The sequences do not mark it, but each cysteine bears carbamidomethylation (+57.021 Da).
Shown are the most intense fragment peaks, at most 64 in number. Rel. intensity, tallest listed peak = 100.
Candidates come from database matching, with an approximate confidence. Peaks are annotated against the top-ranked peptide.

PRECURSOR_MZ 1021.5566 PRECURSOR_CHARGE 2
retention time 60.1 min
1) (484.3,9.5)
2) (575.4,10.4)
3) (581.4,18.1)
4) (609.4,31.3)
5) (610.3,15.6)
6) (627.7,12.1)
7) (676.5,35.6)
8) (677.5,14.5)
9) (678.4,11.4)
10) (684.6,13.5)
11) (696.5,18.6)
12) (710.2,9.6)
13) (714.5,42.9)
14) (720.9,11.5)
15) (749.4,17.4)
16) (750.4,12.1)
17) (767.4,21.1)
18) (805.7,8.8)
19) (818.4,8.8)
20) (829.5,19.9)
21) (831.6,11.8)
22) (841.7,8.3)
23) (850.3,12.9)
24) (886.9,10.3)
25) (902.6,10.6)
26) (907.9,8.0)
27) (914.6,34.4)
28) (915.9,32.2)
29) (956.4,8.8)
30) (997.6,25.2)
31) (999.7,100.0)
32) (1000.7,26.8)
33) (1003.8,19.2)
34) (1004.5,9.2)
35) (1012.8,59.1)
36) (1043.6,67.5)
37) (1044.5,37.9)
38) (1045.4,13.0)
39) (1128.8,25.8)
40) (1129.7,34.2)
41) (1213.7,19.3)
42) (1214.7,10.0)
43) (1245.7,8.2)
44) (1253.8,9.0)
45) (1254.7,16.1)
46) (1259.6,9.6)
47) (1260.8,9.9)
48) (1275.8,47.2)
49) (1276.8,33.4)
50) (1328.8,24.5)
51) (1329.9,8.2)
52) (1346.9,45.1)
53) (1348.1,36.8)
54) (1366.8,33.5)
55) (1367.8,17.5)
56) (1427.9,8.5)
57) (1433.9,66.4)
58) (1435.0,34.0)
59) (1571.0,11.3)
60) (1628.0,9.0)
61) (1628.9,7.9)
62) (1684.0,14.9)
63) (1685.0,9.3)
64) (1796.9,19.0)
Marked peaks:
- 575.4: y5
- 581.4: a6
- 609.4: b6
- 610.3: b6 iso1
- 676.5: y6
- 677.5: y6 iso1
- 696.5: b7
- 749.4: b8-H2O
- 767.4: b8
- 850.3: y16²⁺
- 902.6: y8
- 914.6: b9
- 915.9: y17²⁺
- 999.7: y9
- 1000.7: y9 iso1
- 1012.8: precursor-H2O²⁺
- 1043.6: b10
- 1044.5: b10 iso1
- 1128.8: y10
- 1253.8: b12
- 1275.8: y11
- 1276.8: y11 iso1
- 1328.8: y12-H2O
- 1329.9: y12-H2O iso1
- 1346.9: y12
- 1348.1: y12 iso1
- 1366.8: b13
- 1367.8: b13 iso1
- 1433.9: y13
- 1435.0: y13 iso1
- 1571.0: y14
- 1628.0: y15
- 1628.9: y15 iso1
- 1684.0: b16
- 1685.0: b16 iso1
- 1796.9: b17
Best candidate: IVMAGHSAFEPLITSELVK
Match probability: 99%
Could also be: none
Mods: none; Precursor error: +3.4 ppm; Matched intensity: 72%; Backbone bonds with an ion: 15 of 18; Observed mass: 2041.099 Da

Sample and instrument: Source organism: Cutibacterium granulosum DSM 20700. Digested with trypsin. The instrument in this experiment was Orbitrap Fusion Lumos; ions were fragmented by CID. Expect fragment mass errors of up to 0.5 m/z.